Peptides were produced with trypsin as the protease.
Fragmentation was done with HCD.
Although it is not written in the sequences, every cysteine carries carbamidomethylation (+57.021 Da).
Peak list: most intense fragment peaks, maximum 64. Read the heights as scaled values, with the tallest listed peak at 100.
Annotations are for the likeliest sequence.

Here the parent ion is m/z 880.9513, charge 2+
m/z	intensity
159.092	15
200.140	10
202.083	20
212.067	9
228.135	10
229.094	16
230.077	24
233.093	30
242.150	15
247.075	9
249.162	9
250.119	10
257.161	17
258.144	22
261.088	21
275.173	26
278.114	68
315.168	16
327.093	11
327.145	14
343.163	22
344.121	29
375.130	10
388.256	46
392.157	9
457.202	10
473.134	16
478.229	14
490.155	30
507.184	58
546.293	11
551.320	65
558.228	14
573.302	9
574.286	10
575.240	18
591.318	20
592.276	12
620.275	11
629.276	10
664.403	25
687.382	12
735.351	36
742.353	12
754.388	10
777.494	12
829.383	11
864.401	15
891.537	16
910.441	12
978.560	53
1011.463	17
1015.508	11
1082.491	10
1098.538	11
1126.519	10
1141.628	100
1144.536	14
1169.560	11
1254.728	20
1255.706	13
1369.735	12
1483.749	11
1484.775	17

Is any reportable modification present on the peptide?
No, there is none to report.

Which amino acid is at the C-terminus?
The residue is lysine (K).

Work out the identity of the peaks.
- 275.173: y(2) +QK
- 388.256: y(3) +L
- 551.320: y(4) +Y
- 664.403: y(5) +L
- 777.494: y(6) +L
- 891.537: y(7) +N
- 978.560: y(8) +S
- 1141.628: y(9) +Y
- 1254.728: y(10) +I
- 1369.735: y(11) +D
- 278.114: b(2) +YN
- 392.157: b(3) +N
- 507.184: b(4) +D
- 620.275: b(5) +I
- 257.161: y(2)-18
- 258.144: y(2)-17
- 261.088: b(2)-17
- 375.130: b(3)-17
- 490.155: b(4)-17
- 250.119: a(2)
- 592.276: a(5)
- 200.140: internal NL-28
- 202.083: internal SN
- 228.135: internal NL
- 229.094: internal NN
- 230.077: internal ND
- 242.150: internal LQ
- 315.168: internal SNL
- 343.163: internal NDI
- 344.121: internal NND
- 457.202: internal NNDI
- 478.229: internal IYSN

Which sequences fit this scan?
* YNNDIYSNLLYLQK (confidence 99%)

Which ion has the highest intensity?
The annotation at m/z 1141.628 is y(9), which stands for the last 9 residues (YSNLLYLQK), charge 1+.

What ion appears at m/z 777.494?
The peak at m/z 777.494 belongs to y(6), i.e. the last 6 residues (LLYLQK), charge 1+.

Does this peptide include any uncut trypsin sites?
Zero missed sites.

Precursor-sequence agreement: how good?
The deviation from the calculated m/z of 880.9463 is +5.6 ppm.